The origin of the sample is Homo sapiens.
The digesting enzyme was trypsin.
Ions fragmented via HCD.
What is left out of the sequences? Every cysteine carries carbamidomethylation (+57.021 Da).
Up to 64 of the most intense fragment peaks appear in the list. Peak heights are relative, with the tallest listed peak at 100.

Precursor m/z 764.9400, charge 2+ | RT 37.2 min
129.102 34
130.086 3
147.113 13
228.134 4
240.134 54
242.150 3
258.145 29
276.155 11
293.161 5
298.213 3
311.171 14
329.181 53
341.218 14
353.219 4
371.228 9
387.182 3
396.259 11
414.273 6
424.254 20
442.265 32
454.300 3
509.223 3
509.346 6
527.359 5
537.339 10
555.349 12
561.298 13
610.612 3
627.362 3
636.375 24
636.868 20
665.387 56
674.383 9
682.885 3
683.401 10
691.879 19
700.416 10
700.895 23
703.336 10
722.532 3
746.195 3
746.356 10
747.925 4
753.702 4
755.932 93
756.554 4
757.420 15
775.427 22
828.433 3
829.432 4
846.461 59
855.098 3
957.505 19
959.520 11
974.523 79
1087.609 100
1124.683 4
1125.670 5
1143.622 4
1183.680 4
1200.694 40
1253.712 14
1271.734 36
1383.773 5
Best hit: EKAILQATLREEK - 99%
Error: +2.2 ppm
From protein: Aminoacyl tRNA synthase complex-interacting multifunctional protein 1 (AIMP1, Q12904)
Position in protein: 34-46
Taxon: Homo sapiens
Observed mass: 1527.865 Da
Peak annotations:
147.11,y1
276.16,y2
561.30,y4
674.38,y5
775.43,y6
846.46,y7
974.52,y8
1087.61,y9
1200.69,y10
1271.73,y11
636.38,y11 2+
700.42,y12 2+
258.15,b2
329.18,b3
442.27,b4
555.35,b5
683.40,b6
1124.68,b10
1253.71,b11
627.36,b11 2+
691.88,b12 2+
129.10,y1-H2O
130.09,y1-NH3
757.42,y6-H2O
829.43,y7-NH3
957.51,y8-NH3
240.13,b2-H2O
311.17,b3-H2O
424.25,b4-H2O
537.34,b5-H2O
682.89,b12-H2O 2+
414.27,a4
755.93,precursor-H2O 2+
242.15,internal LQ
298.21,internal AIL